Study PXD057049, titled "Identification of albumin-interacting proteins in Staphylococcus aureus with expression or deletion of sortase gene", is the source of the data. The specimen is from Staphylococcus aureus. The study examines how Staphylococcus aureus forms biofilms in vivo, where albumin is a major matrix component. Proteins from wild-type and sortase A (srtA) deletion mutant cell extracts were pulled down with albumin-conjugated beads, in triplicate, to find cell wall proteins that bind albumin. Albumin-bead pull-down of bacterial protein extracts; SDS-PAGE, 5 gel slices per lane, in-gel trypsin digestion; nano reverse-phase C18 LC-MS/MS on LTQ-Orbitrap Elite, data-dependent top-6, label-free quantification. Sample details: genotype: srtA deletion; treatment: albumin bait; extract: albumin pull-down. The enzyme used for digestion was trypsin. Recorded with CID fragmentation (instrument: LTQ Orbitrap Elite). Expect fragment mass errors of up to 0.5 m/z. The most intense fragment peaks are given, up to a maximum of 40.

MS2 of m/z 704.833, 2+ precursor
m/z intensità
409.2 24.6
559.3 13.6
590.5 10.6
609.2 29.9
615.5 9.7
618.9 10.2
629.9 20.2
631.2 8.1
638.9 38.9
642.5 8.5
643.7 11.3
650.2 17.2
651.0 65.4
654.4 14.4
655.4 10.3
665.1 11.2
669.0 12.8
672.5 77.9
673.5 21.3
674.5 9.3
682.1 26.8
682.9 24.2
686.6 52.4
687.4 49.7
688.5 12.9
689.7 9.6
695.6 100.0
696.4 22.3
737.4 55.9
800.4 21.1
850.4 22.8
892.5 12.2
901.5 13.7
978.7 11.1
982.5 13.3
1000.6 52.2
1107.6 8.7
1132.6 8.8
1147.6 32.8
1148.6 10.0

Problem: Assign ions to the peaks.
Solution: y3 +M[Oxidation]EN = 409.2, y5 +TV = 609.2, y6 +K = 737.4, y7 +L = 850.4, y9 +EQ = 1107.6, y10++ +E = 618.9, b5 = 559.3, b6 +L = 672.5, b7 +K = 800.4, b8 +T = 901.5, b9 +V = 1000.6, b10 +M[Oxidation] = 1147.6, b11++ +E = 638.9, b6-H2O = 654.4, b9-H2O = 982.5, precursor-H2O++ = 695.6, b6 isotope = 673.5, b10 isotope = 1148.6

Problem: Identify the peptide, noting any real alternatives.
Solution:
1) ATEEQLKTVM[Oxidation]EN [very strong]